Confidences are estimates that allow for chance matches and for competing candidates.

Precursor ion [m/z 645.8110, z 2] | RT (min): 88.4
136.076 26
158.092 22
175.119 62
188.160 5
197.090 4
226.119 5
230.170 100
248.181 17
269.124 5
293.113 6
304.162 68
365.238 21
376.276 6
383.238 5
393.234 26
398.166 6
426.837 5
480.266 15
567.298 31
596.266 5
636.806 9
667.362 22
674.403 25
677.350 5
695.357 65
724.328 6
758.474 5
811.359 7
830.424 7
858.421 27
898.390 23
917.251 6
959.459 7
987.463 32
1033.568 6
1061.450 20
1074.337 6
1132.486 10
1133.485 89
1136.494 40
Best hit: (tmt)-YSSQYEER 0.99
Elemental formula: C53[13C]4H84N13[15N]O20; Share of listed intensity explained: 68%; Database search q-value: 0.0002; Protein: Protein CASP (CUX1, Q13948); Species: Homo sapiens; Stretches of unproven order: none
Peak identities: 136.076 [Imm-Y], 158.092 [y1-NH3], 175.119 [y1], 230.170 [intact tag], 293.113 [int(YE)], 304.162 [y2], 365.238 [a1], 393.234 [b1], 480.266 [b2], 567.298 [b3], 596.266 [y4], 636.806 [prec-H2O++], 667.362 [a4], 677.350 [b4-H2O], 695.357 [b4], 724.328 [y5], 811.359 [y6], 830.424 [a5], 858.421 [b5], 898.390 [y7], 987.463 [b6]

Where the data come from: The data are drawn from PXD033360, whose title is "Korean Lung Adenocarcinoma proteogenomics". Organism: Homo sapiens. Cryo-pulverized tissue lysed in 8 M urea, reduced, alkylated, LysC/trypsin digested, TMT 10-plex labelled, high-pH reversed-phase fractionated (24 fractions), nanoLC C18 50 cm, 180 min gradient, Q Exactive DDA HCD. Recorded for this sample: material: lung tissue; clinical group: never-smoker lung adenocarcinoma without EGFR or ALK alteration; extract: tryptic peptides, high-pH reversed-phase fraction, global proteome; fraction: 16. Digestion protease: trypsin. Mass spectrometer Q Exactive, fragmentation HCD.